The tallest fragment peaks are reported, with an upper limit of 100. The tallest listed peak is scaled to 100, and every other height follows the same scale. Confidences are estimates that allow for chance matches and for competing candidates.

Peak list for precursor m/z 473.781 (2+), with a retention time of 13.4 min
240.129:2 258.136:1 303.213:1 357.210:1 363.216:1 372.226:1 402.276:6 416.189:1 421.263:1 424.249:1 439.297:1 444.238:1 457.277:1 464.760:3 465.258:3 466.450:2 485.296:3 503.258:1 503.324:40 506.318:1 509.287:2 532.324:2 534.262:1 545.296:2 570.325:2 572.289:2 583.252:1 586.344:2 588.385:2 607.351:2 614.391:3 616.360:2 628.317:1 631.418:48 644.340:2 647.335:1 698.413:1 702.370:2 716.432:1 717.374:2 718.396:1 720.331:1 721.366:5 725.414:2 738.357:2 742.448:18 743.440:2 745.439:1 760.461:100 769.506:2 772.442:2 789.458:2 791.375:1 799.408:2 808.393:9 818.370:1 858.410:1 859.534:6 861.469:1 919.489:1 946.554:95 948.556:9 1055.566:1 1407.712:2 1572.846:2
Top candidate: SVEKTVKR (99%)
Elemental formula: C40H75N13O13 | Intensity explained: 81% | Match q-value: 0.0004 | Protein: Integrin-linked kinase-associated serine/threonine phosphatase 2C (ILKAP, Q9H0C8) | Observed mass: 945.547 Da | Order not fixed by the main ion series: none
Annotated peaks:
mz,ion
303.213,y2
357.210,internal VEK
372.226,y6-17^2
402.276,y3
421.263,y7-18^2
444.238,b4
464.760,prec-18^2
465.258,prec-17^2
485.296,y4-18
503.324,y4
545.296,b5
614.391,y5-17
616.360,a6
631.418,y5
644.340,b6
742.448,y6-18
743.440,y6-17
760.461,y6
772.442,b7
859.534,y7
946.554,prec

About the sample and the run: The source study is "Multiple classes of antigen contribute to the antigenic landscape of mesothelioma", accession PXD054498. The sample was prepared from Homo sapiens. The study maps the HLA class I immunopeptidome of mesothelioma to find candidate vaccine antigens such as cancer-testis antigens, endogenous retrovirus peptides and modified peptides. This deposit holds four pleural effusion cell samples, one per patient with epithelioid mesothelioma, each analysed once; there is no control group. Sample details: material: pleural effusion cells; clinical group: epithelioid malignant pleural mesothelioma; extract: HLA class I peptides (W6/32 immunoprecipitation). Was there a digestion step? No, the peptides were measured without protease treatment. Note that the instrument was Bruker Daltonics timsTOF series.